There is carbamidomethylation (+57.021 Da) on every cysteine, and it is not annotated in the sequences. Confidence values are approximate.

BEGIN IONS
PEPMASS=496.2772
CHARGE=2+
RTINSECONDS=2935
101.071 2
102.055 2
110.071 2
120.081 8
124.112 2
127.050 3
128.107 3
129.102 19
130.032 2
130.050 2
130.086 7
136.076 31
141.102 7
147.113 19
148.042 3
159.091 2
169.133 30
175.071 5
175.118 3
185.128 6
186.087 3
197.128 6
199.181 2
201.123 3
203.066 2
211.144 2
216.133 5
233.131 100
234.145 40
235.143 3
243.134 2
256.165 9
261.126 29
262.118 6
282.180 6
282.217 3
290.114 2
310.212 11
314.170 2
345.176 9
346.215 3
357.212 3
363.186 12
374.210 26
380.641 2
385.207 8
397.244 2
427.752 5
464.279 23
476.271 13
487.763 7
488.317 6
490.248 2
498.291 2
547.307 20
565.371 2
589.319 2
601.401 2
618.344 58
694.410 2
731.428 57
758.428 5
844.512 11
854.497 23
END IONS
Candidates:
#1 M(ox)LIAALESK (confidence 0.99)
Modified residues: oxidation on M1; Molecular formula: C43H78N10O14S; Error: -2.1 ppm; Bonds covered: 8 of 8; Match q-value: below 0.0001; Protein: Myosin-14 (Myh14, Q6URW6); Species: Mus musculus; Measured neutral mass: 990.540 Da; Residues whose order the peaks leave open: none
Ions assigned: 102.055 imm(E); 129.102 y1-H2O+; 130.086 y1-NH3+; 147.113 y1+; 185.128 internal-IA; 197.128 b2-CH4SO+; 216.133 y2-H2O+; 233.131 a2+; 234.145 y2+; 243.134 internal-LE; 256.165 internal-IAA; 261.126 b2+; 310.212 b3-CH4SO+; 314.170 internal-ALE; 345.176 y3-H2O+; 346.215 a3+; 357.212 y7-H2O++; 363.186 y3+; 374.210 b3+; 385.207 internal-AALE; 464.279 parent-CH4SO++; 476.271 y4+; 487.763 parent-NH3++; 547.307 y5+; 565.371 b6-CH4SO+; 618.344 y6+; 694.410 b7-CH4SO+; 731.428 y7+; 844.512 y8+

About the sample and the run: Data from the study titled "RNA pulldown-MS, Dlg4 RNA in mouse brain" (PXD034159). Taxon: Mus musculus. The digest was prepared with trypsin. Instrument = Q Exactive HF.